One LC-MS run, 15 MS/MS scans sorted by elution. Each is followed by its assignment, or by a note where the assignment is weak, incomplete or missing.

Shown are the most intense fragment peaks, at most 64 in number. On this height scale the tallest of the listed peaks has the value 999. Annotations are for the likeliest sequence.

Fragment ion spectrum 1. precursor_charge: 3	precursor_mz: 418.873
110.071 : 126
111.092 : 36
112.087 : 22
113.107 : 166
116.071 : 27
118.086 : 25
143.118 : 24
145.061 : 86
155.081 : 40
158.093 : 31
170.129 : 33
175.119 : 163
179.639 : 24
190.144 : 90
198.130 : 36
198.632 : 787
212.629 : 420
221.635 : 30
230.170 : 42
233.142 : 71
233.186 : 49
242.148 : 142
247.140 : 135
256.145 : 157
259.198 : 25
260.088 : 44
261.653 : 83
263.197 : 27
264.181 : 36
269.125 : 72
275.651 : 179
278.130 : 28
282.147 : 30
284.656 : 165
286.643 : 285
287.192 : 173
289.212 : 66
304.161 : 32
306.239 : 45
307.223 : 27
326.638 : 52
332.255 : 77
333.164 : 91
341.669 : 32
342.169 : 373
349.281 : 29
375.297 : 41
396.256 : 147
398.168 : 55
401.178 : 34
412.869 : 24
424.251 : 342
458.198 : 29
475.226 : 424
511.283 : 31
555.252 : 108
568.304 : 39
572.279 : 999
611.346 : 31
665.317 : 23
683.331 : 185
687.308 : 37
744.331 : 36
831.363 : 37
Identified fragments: [(175.119, "y1"), (304.161, "y2"), (475.226, "y4"), (572.279, "y5"), (286.643, "y5++"), (687.308, "y6"), (744.331, "y7"), (831.363, "y8"), (287.192, "b1"), (424.251, "b2"), (212.629, "b2++"), (511.283, "b3"), (256.145, "b3++"), (568.304, "b4"), (284.656, "b4++"), (683.331, "b5"), (342.169, "b5++"), (158.093, "y1-NH3"), (401.178, "y3-NH3"), (458.198, "y4-NH3"), (555.252, "y5-NH3"), (278.130, "y5-NH3++"), (247.140, "b3-H2O++"), (275.651, "b4-H2O++"), (665.317, "b5-H2O"), (333.164, "b5-H2O++"), (259.198, "a1"), (396.256, "a2"), (412.869, "precursor-H2O+++"), (145.061, "int SG"), (155.081, "int PG"), (260.088, "int SGD"), (269.125, "int PGN"), (398.168, "int PGNE"), (110.071, "imm(H)"), (112.087, "imm(R-NH3)"), (230.170, "intact tag")]
Putative IDs:
  (tmt)-GHSGDPGNER - 99%

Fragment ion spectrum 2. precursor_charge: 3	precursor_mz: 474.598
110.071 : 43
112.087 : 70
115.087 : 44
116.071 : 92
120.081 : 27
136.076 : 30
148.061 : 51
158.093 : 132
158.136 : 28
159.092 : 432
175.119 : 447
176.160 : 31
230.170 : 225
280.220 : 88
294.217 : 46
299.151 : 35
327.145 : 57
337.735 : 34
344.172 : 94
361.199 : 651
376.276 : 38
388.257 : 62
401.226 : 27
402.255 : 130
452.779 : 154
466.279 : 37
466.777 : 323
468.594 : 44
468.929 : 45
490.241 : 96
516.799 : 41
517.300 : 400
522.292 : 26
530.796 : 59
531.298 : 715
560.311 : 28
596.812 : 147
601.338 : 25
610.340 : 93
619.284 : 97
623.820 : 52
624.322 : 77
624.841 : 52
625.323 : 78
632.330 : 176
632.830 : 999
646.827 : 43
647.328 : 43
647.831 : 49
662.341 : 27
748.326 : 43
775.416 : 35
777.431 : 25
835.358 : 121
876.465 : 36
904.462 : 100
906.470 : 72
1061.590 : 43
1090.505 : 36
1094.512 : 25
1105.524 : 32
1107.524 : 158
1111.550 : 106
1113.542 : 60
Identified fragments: [(175.119, "y1"), (361.199, "y2"), (490.241, "y3"), (619.284, "y4"), (748.326, "y5"), (835.358, "y6"), (294.217, "b1++"), (337.735, "b2++"), (402.255, "b3++"), (466.777, "b4++"), (1061.590, "b5"), (531.298, "b5++"), (158.093, "y1-NH3"), (344.172, "y2-NH3"), (522.292, "b5-H2O++"), (468.594, "precursor-H2O+++"), (112.087, "imm(R-NH3)"), (159.092, "imm(W)"), (230.170, "intact tag"), (468.929, "precursor-H2O+++ M+1")]
Putative IDs:
  (tmt)-K(tmt)SEEEWR - 99%

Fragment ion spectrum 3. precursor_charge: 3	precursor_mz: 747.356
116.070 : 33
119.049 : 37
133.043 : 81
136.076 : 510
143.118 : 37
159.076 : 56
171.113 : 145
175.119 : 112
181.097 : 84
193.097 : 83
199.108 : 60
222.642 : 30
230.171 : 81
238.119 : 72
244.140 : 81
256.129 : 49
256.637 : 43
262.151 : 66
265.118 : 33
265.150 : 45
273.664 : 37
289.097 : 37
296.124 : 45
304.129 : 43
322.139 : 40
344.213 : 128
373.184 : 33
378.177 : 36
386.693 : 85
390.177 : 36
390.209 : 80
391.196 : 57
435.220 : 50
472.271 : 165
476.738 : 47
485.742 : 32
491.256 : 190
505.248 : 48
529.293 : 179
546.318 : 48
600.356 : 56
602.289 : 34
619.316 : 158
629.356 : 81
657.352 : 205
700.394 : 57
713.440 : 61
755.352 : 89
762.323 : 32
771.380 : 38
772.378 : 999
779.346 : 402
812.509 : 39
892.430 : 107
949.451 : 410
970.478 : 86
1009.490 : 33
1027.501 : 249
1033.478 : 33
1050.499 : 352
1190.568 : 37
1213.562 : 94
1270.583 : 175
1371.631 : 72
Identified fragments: [(175.119, "y1"), (262.151, "y2"), (390.209, "y3"), (491.256, "y4"), (619.316, "y5"), (779.346, "y6"), (390.177, "y6++"), (892.430, "y7"), (949.451, "y8"), (1050.499, "y9"), (1213.562, "y10"), (1270.583, "y11"), (1371.631, "y12"), (344.213, "b1"), (472.271, "b2"), (529.293, "b3"), (657.352, "b4"), (772.378, "b5"), (970.478, "b7"), (1027.501, "b8"), (1190.568, "b9"), (244.140, "y2-H2O"), (373.184, "y3-NH3"), (602.289, "y5-NH3"), (762.323, "y6-NH3"), (1033.478, "y9-NH3"), (755.352, "b5-NH3"), (1009.490, "b8-H2O"), (629.356, "a4"), (143.118, "int GL-CO"), (159.076, "int TG"), (171.113, "int GL"), (181.097, "int PT-H2O"), (199.108, "int PT"), (238.119, "int PTG-H2O"), (256.129, "int PTG"), (265.118, "int YT"), (289.097, "int C(cam)Q"), (304.129, "int TGY-H2O"), (322.139, "int TGY"), (435.220, "int YTGL"), (133.043, "imm(C(cam))"), (136.076, "imm(Y)"), (230.171, "intact tag")]
Putative IDs:
  (tmt)-NQGQDPTGYTGLC(cam)QTQSR - 99%

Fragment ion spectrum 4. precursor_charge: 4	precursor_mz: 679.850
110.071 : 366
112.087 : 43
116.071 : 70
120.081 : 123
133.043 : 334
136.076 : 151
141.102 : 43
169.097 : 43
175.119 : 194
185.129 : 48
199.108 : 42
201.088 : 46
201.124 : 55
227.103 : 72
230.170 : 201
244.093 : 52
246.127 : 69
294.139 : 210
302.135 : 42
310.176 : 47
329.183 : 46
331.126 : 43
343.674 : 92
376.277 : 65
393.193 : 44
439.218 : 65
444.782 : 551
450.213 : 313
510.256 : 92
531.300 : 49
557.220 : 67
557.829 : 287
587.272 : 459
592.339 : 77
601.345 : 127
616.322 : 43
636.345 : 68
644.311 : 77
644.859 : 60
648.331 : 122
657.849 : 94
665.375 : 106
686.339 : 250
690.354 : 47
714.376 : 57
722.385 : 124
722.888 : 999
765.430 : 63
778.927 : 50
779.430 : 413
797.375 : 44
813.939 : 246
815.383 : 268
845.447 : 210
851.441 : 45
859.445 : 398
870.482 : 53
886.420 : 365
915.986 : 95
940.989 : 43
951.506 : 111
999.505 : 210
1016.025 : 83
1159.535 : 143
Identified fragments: [(175.119, "y1"), (393.193, "y3"), (450.213, "y4"), (587.272, "y5"), (294.139, "y5++"), (686.339, "y6"), (343.674, "y6++"), (815.383, "y7"), (886.420, "y8"), (999.505, "y9"), (1159.535, "y10"), (531.300, "b3"), (444.782, "b4++"), (557.829, "b6++"), (601.345, "b7++"), (665.375, "b8++"), (722.888, "b9++"), (779.430, "b10++"), (859.445, "b11++"), (915.986, "b12++"), (951.506, "b13++"), (1016.025, "b14++"), (797.375, "y7-H2O"), (592.339, "b7-H2O++"), (714.376, "b9-NH3++"), (185.129, "int LA"), (199.108, "int PE-CO"), (201.088, "int AE"), (227.103, "int PE"), (244.093, "int QD"), (331.126, "int SQD"), (557.220, "int PESQD"), (110.071, "imm(H)"), (112.087, "imm(R-NH3)"), (133.043, "imm(C(cam))"), (230.170, "intact tag")]
Putative IDs:
  (tmt)-TAEK(tmt)PESQDLC(cam)LAEVHGSMR - 99%

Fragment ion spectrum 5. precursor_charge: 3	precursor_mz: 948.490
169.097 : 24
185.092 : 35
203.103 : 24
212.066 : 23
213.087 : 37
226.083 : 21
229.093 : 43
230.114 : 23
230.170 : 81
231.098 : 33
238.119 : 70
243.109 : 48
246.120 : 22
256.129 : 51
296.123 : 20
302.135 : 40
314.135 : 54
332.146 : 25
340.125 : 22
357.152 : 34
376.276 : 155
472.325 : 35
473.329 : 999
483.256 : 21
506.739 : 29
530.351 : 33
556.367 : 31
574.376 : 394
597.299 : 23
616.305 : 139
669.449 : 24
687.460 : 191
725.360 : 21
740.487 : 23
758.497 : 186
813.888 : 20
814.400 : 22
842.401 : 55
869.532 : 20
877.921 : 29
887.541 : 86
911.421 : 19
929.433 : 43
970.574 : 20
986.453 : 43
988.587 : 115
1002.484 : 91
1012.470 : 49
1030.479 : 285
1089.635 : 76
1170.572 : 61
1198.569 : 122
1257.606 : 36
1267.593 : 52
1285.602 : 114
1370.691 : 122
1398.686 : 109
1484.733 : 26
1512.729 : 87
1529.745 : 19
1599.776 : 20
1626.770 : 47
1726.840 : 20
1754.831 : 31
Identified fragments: [(376.276, "y1"), (473.329, "y2"), (574.376, "y3"), (687.460, "y4"), (758.497, "y5"), (887.541, "y6"), (988.587, "y7"), (1089.635, "y8"), (231.098, "b2"), (332.146, "b3"), (616.305, "b5"), (842.401, "b7"), (929.433, "b8"), (1030.479, "b9"), (1198.569, "b11"), (1285.602, "b12"), (1398.686, "b13"), (1512.729, "b14"), (1626.770, "b15"), (813.888, "b15++"), (1754.831, "b16"), (877.921, "b16++"), (556.367, "y3-H2O"), (669.449, "y4-H2O"), (740.487, "y5-H2O"), (869.532, "y6-H2O"), (970.574, "y7-H2O"), (213.087, "b2-H2O"), (314.135, "b3-H2O"), (911.421, "b8-H2O"), (1012.470, "b9-H2O"), (506.739, "b9-H2O++"), (1267.593, "b12-H2O"), (203.103, "a2"), (814.400, "a7"), (1002.484, "a9"), (1170.572, "a11"), (1257.606, "a12"), (1370.691, "a13"), (1484.733, "a14"), (1726.840, "a16"), (169.097, "int PA"), (229.093, "int NN"), (230.114, "int TQ"), (238.119, "int PAS-H2O"), (243.109, "int NQ"), (256.129, "int PAS"), (302.135, "int TEA"), (357.152, "int NNQ"), (483.256, "int PASIN"), (597.299, "int PASINN"), (230.170, "intact tag")]
Putative IDs:
  (ac)-STTQRPESTPASINNQTTEALTPK(tmt) - 99%

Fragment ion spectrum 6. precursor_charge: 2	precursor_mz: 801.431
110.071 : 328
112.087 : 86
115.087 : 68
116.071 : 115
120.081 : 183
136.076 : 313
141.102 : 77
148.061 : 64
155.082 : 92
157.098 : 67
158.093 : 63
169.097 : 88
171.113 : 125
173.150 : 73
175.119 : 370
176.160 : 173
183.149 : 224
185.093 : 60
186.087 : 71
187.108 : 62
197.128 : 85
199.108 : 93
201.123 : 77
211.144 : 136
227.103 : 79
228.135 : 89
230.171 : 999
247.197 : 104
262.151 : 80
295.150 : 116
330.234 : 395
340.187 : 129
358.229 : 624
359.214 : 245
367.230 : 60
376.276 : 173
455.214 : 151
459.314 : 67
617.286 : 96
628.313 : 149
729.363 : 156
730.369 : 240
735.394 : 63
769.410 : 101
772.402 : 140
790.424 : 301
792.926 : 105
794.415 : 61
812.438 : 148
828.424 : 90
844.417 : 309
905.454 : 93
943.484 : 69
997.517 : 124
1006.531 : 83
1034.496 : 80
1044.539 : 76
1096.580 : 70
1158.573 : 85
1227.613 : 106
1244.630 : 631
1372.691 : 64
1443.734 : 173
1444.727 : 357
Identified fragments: [(175.119, "y1"), (262.151, "y2"), (790.424, "y7"), (905.454, "y8"), (1034.496, "y9"), (1244.630, "y11"), (358.229, "b1"), (812.438, "b5"), (997.517, "b7"), (1096.580, "b8"), (1227.613, "b9"), (158.093, "y1-NH3"), (330.234, "a1"), (340.187, "int PLE"), (455.214, "int PLED"), (112.087, "imm(R-NH3)"), (230.171, "intact tag")]
Putative IDs:
  (tmt)-QPLEDGQVMISR - 99%

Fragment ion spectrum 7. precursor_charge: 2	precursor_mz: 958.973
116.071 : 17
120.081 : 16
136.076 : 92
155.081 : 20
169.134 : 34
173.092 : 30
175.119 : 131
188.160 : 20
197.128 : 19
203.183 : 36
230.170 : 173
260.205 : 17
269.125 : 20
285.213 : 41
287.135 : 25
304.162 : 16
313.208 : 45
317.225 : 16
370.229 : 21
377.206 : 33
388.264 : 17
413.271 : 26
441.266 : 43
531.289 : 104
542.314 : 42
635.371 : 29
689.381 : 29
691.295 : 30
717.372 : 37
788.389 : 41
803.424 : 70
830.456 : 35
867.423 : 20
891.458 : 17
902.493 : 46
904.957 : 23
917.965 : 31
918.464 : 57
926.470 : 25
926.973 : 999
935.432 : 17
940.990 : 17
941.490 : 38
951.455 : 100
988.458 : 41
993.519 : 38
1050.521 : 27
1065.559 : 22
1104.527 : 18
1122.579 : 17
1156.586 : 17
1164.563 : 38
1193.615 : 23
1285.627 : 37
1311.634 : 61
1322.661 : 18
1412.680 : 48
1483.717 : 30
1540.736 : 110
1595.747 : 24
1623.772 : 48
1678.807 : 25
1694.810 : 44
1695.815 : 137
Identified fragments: [(175.119, "y1"), (304.162, "y2"), (531.289, "y5"), (788.389, "y8"), (951.455, "y9"), (1050.521, "y10"), (1164.563, "y11"), (1311.634, "y12"), (1412.680, "y13"), (1483.717, "y14"), (1540.736, "y15"), (377.206, "b1"), (867.423, "b6"), (287.135, "y2-NH3"), (370.229, "b2-CH4SO"), (441.266, "b3-CH4SO"), (542.314, "b4-CH4SO"), (689.381, "b5-CH4SO"), (803.424, "b6-CH4SO"), (902.493, "b7-CH4SO"), (1065.559, "b8-CH4SO"), (1122.579, "b9-CH4SO"), (1193.615, "b10-CH4SO"), (1322.661, "b11-CH4SO"), (1678.807, "b15-CH4SO"), (926.973, "precursor-CH4SO++"), (120.081, "imm(F)"), (136.076, "imm(Y)"), (230.170, "intact tag")]
Putative IDs:
  (tmt)-M(ox)GATFNVYGAEGGIER - 99%

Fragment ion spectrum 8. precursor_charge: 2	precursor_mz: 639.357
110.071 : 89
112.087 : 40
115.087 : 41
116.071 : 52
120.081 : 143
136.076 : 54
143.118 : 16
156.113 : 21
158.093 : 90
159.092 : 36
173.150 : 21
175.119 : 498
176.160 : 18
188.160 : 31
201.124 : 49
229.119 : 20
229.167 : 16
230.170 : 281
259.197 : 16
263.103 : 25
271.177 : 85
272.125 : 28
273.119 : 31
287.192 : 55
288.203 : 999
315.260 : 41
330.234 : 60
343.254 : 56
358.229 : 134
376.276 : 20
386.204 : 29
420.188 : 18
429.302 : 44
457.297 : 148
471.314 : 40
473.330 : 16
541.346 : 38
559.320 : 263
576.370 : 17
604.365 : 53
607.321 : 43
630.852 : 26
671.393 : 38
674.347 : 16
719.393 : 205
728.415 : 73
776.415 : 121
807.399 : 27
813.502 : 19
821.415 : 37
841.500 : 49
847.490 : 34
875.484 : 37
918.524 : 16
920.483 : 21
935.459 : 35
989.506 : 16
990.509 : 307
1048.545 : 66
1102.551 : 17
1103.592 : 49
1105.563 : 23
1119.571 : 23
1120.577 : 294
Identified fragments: [(175.119, "y1"), (607.321, "y5"), (807.399, "y7"), (935.459, "y8"), (343.254, "b1"), (471.314, "b2"), (671.393, "b4"), (728.415, "b5"), (841.500, "b6"), (1103.592, "b8"), (158.093, "y1-NH3"), (273.119, "y2-NH3"), (420.188, "y3-NH3"), (315.260, "a1"), (813.502, "a6"), (112.087, "imm(R-NH3)"), (120.081, "imm(F)"), (230.170, "intact tag")]
Putative IDs:
  (tmt)-LQAEGLFDR - 99%

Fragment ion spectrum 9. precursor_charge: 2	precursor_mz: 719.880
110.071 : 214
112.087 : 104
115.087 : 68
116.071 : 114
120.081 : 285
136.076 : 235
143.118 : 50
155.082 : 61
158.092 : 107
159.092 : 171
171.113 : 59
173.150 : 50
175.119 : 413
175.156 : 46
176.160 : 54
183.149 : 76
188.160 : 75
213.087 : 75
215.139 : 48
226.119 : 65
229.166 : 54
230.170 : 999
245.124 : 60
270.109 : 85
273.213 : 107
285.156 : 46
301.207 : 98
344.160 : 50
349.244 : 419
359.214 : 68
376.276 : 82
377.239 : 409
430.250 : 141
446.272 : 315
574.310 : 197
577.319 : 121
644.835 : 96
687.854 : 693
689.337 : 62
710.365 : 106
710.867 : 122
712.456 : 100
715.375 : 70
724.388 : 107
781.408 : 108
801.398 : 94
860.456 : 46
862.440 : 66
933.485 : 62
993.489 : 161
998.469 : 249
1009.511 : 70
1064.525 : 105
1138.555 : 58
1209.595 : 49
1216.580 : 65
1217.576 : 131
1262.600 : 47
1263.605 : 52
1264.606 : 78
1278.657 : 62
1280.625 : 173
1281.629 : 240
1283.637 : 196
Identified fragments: [(175.119, "y1"), (446.272, "y4"), (715.375, "y7"), (862.440, "y8"), (1009.511, "y9"), (1138.555, "y10"), (301.207, "b1"), (430.250, "b2"), (577.319, "b3"), (724.388, "b4"), (781.408, "b5"), (993.489, "b7"), (1064.525, "b8"), (158.092, "y1-NH3"), (245.124, "y2-NH3"), (860.456, "b6-H2O"), (273.213, "a1"), (270.109, "int GPD"), (112.087, "imm(R-NH3)"), (120.081, "imm(F)"), (230.170, "intact tag")]
Putative IDs:
  (tmt)-AEFFGPDAISR - 99%

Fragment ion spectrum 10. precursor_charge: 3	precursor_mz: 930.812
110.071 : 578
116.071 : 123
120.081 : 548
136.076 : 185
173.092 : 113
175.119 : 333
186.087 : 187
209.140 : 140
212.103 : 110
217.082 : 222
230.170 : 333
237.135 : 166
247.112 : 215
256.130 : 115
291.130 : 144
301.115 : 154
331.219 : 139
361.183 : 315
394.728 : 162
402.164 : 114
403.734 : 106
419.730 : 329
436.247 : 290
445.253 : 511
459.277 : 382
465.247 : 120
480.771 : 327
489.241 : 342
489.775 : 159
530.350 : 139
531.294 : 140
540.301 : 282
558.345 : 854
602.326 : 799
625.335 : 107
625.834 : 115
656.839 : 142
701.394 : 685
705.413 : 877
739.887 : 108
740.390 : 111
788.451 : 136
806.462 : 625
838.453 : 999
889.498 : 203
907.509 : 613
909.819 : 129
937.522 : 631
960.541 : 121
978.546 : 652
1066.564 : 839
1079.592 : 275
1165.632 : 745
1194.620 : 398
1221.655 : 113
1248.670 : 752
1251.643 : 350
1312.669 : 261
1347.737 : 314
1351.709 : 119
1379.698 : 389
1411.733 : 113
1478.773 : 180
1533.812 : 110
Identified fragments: [(175.119, "y1"), (361.183, "y3"), (489.241, "y4"), (602.326, "y5"), (701.394, "y6"), (838.453, "y7"), (419.730, "y7++"), (937.522, "y8"), (1066.564, "y9"), (1165.632, "y10"), (1312.669, "y11"), (656.839, "y11++"), (1411.733, "y12"), (331.219, "b1"), (459.277, "b2"), (558.345, "b3"), (705.413, "b4"), (806.462, "b5"), (907.509, "b6"), (978.546, "b7"), (1079.592, "b8"), (1194.620, "b9"), (1251.643, "b10"), (1379.698, "b11"), (1478.773, "b12"), (1248.670, "y11-CH4SO"), (1347.737, "y12-CH4SO"), (788.451, "b5-H2O"), (889.498, "b6-H2O"), (960.541, "b7-H2O"), (530.350, "a3"), (1351.709, "a11"), (173.092, "int TA"), (186.087, "int GQ"), (209.140, "int VH-CO"), (217.082, "int TD"), (237.135, "int VH"), (247.112, "int VM(ox)"), (301.115, "int DGQ"), (402.164, "int TDGQ"), (465.247, "int VEVH"), (110.071, "imm(H)"), (120.081, "imm(F)"), (230.170, "intact tag")]
Putative IDs:
  (tmt)-TQVFTTATDGQVM(ox)VEVHVLQGER - 99%

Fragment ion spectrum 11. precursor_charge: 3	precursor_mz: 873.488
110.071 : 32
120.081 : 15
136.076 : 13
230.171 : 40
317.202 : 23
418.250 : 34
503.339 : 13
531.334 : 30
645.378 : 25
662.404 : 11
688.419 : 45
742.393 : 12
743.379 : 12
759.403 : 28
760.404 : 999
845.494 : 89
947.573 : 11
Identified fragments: [(947.573, "y7"), (531.334, "y3-NH3"), (688.419, "y5-H2O"), (110.071, "imm(H)"), (136.076, "imm(Y)"), (230.171, "intact tag")]
Putative IDs:
  (tmt)-TEYEAVIGLETHVQLGTATK(tmt) - 60%
  (tmt)-M(ox)TLAETLSVRVRSLGLDQIDR - 5%

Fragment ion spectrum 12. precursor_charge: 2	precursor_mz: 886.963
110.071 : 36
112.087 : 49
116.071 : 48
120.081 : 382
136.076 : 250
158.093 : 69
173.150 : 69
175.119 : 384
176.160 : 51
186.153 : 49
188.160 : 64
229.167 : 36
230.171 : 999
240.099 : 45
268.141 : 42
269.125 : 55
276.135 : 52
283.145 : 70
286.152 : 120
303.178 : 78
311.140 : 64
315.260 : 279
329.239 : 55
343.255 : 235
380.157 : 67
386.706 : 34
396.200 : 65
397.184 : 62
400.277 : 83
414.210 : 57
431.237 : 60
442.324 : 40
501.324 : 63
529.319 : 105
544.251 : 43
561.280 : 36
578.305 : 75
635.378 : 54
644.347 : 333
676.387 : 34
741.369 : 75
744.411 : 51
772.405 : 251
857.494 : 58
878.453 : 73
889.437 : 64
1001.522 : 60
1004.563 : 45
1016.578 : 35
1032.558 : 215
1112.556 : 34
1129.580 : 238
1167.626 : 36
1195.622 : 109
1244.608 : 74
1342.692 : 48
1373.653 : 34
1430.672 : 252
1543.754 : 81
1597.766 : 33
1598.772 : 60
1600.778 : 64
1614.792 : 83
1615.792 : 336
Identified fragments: [(175.119, "y1"), (303.178, "y2"), (431.237, "y3"), (578.305, "y4"), (741.369, "y5"), (1001.522, "y7"), (1129.580, "y8"), (1244.608, "y9"), (1373.653, "y10"), (1430.672, "y11"), (343.255, "b1"), (400.277, "b2"), (529.319, "b3"), (644.347, "b4"), (772.405, "b5"), (1032.558, "b7"), (1195.622, "b8"), (1342.692, "b9"), (158.093, "y1-NH3"), (286.152, "y2-NH3"), (414.210, "y3-NH3"), (561.280, "y4-NH3"), (1112.556, "y8-NH3"), (315.260, "a1"), (501.324, "a3"), (744.411, "a5"), (1004.563, "a7"), (1167.626, "a8"), (878.453, "precursor-NH3++"), (276.135, "int FQ"), (283.145, "int FY-CO"), (311.140, "int FY"), (112.087, "imm(R-NH3)"), (120.081, "imm(F)"), (136.076, "imm(Y)"), (230.171, "intact tag")]
Putative IDs:
  (tmt)-IGEDQLFYFQQR - 99%

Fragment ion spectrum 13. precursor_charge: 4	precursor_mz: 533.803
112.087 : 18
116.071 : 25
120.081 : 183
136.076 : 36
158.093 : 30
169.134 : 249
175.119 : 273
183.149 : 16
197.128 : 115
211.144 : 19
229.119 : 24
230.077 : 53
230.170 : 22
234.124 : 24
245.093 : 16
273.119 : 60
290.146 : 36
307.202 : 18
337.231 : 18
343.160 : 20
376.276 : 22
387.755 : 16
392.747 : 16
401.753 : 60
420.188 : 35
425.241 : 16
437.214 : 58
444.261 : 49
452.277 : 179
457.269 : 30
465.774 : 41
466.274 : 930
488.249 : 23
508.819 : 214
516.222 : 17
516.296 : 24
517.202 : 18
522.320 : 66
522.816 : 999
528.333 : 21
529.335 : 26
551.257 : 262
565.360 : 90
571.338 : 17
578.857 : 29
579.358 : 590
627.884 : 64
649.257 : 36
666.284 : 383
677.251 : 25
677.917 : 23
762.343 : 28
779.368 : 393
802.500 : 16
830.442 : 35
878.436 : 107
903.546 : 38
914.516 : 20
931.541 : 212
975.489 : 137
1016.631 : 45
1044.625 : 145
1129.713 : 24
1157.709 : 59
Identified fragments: [(175.119, "y1"), (290.146, "y2"), (437.214, "y3"), (551.257, "y4"), (666.284, "y5"), (779.368, "y6"), (878.436, "y7"), (975.489, "y8"), (488.249, "y8++"), (802.500, "b5"), (401.753, "b5++"), (931.541, "b6"), (466.274, "b6++"), (1044.625, "b7"), (522.816, "b7++"), (1157.709, "b8"), (579.358, "b8++"), (627.884, "b9++"), (158.093, "y1-NH3"), (273.119, "y2-NH3"), (420.188, "y3-NH3"), (649.257, "y5-NH3"), (762.343, "y6-NH3"), (571.338, "b3-NH3"), (392.747, "b5-H2O++"), (914.516, "b6-NH3"), (457.269, "b6-H2O++"), (903.546, "a6"), (1016.631, "a7"), (1129.713, "a8"), (169.134, "int PV-CO"), (183.149, "int LP-CO"), (197.128, "int PV"), (211.144, "int LP"), (229.119, "int ID"), (230.077, "int DN"), (343.160, "int IDN"), (425.241, "int PVID"), (112.087, "imm(R-NH3)"), (120.081, "imm(F)"), (230.170, "intact tag")]
Putative IDs:
  (tmt)-RTTITELLPVIDNFDR - 99%

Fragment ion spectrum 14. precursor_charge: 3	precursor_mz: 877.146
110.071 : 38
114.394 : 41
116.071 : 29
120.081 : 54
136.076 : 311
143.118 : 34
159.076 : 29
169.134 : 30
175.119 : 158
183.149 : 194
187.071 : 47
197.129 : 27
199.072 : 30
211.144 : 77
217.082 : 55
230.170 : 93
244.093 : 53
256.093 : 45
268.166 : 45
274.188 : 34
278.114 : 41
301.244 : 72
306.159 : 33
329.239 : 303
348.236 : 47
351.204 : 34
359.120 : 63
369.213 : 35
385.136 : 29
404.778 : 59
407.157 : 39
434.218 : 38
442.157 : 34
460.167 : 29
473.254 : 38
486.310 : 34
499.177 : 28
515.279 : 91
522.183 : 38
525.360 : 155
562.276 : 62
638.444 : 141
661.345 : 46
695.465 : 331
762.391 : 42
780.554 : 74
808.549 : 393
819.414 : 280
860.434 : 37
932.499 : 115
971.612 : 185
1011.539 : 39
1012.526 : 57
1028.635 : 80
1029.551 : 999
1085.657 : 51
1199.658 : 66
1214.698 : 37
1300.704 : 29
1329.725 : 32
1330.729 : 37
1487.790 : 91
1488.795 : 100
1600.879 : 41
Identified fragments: [(175.119, "y1"), (306.159, "y2"), (434.218, "y3"), (562.276, "y4"), (661.345, "y5"), (762.391, "y6"), (819.414, "y7"), (932.499, "y8"), (1029.551, "y9"), (515.279, "y9++"), (1199.658, "y11"), (1300.704, "y12"), (329.239, "b1"), (525.360, "b3"), (638.444, "b4"), (695.465, "b5"), (808.549, "b6"), (971.612, "b7"), (1028.635, "b8"), (1085.657, "b9"), (1214.698, "b10"), (1329.725, "b11"), (1487.790, "b13"), (1600.879, "b14"), (1011.539, "y9-H2O"), (1012.526, "y9-NH3"), (301.244, "a1"), (780.554, "a6"), (159.076, "int TG"), (169.134, "int PV-CO"), (183.149, "int IP-CO"), (187.071, "int GE"), (197.129, "int PV"), (199.072, "int DT-H2O"), (211.144, "int IP"), (217.082, "int DT"), (244.093, "int GGE"), (268.166, "int GIP"), (278.114, "int YGG"), (359.120, "int GGED"), (369.213, "int TGIP"), (407.157, "int YGGE"), (136.076, "imm(Y)"), (230.170, "intact tag"), (1330.729, "b11 M+1"), (1488.795, "b13 M+1")]
Putative IDs:
  (tmt)-VPVLGLYGGEDTGIPLGTVQQMR - 99%

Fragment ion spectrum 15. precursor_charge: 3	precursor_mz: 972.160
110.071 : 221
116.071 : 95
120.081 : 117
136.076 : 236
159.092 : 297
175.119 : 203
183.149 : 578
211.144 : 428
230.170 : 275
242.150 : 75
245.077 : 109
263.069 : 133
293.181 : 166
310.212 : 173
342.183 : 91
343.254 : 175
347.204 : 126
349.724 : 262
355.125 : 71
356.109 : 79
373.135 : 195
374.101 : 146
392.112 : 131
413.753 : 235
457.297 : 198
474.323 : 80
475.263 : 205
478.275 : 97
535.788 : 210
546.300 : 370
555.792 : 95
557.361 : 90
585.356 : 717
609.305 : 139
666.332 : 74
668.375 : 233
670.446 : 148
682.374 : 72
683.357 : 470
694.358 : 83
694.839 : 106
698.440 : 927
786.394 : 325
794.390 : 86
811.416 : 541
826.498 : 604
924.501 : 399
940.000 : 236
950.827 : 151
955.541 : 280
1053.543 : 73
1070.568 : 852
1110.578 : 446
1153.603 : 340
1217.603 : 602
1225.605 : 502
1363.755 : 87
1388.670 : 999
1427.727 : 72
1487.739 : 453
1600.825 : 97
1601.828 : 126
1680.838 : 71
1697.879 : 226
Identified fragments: [(175.119, "y1"), (347.204, "y3"), (475.263, "y4"), (546.300, "y5"), (683.357, "y6"), (342.183, "y6++"), (811.416, "y7"), (924.501, "y8"), (1110.578, "y9"), (555.792, "y9++"), (1225.605, "y10"), (1388.670, "y11"), (694.839, "y11++"), (1487.739, "y12"), (1600.825, "y13"), (1697.879, "y14"), (343.254, "b1"), (457.297, "b2"), (585.356, "b3"), (698.440, "b4"), (826.498, "b5"), (955.541, "b6"), (1070.568, "b7"), (1217.603, "b8"), (666.332, "y6-NH3"), (794.390, "y7-NH3"), (1680.838, "y14-NH3"), (1053.543, "b7-NH3"), (1153.603, "b8-CH4SO"), (1363.755, "b10-CH4SO"), (557.361, "a3"), (670.446, "a4"), (950.827, "precursor-CH4SO+++"), (183.149, "int PL-CO"), (211.144, "int PL"), (242.150, "int QL"), (245.077, "int ED"), (263.069, "int DM(ox)"), (310.212, "int PLV"), (355.125, "int QED-H2O"), (373.135, "int QED"), (374.101, "int EDM(ox)-H2O"), (392.112, "int EDM(ox)"), (110.071, "imm(H)"), (136.076, "imm(Y)"), (159.092, "imm(W)"), (230.170, "intact tag"), (1601.828, "y13 M+1")]
Putative IDs:
  (tmt)-LNQLQEDM(ox)PLVYDWLQHAQATR - 99%

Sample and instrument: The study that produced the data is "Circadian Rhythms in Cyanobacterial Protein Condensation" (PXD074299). Sample species: Synechococcus elongatus PCC 7942 = FACHB-805. Conditions of this sample: strain: PCC 7942; time: dawn; extract: insoluble pellet fraction. Cleavage enzyme: trypsin. How were the spectra acquired? On Orbitrap Fusion Lumos, using HCD.